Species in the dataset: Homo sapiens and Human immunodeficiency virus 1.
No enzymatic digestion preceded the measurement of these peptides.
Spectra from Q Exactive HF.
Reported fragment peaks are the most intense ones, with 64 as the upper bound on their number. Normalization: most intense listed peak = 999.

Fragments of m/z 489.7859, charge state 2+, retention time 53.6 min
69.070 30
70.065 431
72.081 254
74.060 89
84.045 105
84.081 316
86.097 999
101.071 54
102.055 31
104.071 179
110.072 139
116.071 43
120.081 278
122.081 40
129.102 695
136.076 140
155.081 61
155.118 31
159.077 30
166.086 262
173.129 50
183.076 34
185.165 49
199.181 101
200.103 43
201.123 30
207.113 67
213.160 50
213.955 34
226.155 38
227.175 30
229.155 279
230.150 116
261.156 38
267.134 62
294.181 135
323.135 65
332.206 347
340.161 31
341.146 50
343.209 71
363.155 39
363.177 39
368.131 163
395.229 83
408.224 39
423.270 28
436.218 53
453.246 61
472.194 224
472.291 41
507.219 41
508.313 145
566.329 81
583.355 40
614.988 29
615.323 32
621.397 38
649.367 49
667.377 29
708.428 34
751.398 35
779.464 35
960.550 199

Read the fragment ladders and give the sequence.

Converting the precursor at m/z 489.7859 (2+) to neutral mass gives 977.557 Da.

y series, read from the C-terminus, beginning at water plus a proton (19.018):
y1 166.086: +147.068 = F
y2 294.181: +128.095 = K
y3 395.229: +101.048 = T
y4 508.313: +113.084 = L/I
y5 621.397: +113.084 = L/I
y6 708.428: +87.031 = S
y7 779.464: +71.036 = A
Spacing between the final y ion and MH+: 199.10 = a gap that may be A + Q (this step gives no order)

Reading, N- to C-terminus: <gap 199.10>ASLLTKF (unresolved stretches are given as masses). Each L may be isoleucine.

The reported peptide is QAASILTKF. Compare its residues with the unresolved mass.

QA accounts for the 199.10 gap (calc. 199.096).
Calculated mass 977.555 Da; observed 977.557 Da.

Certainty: confident
Explained peaks: 74.060 is imm. T; 84.045 is imm. Q-NH3; 84.081 is imm. K-NH3; 86.097 is imm. L/I; 101.071 is a1; 120.081 is imm. F; 166.086 is y1; 183.076 is b2-NH3; 200.103 is b2; 294.181 is y2; 340.161 is b4-H2O; 341.146 is b4-NH3; 395.229 is y3; 453.246 is b5-H2O; 508.313 is y4; 566.329 is b6-H2O; 621.397 is y5; 667.377 is b7-H2O; 708.428 is y6; 779.464 is y7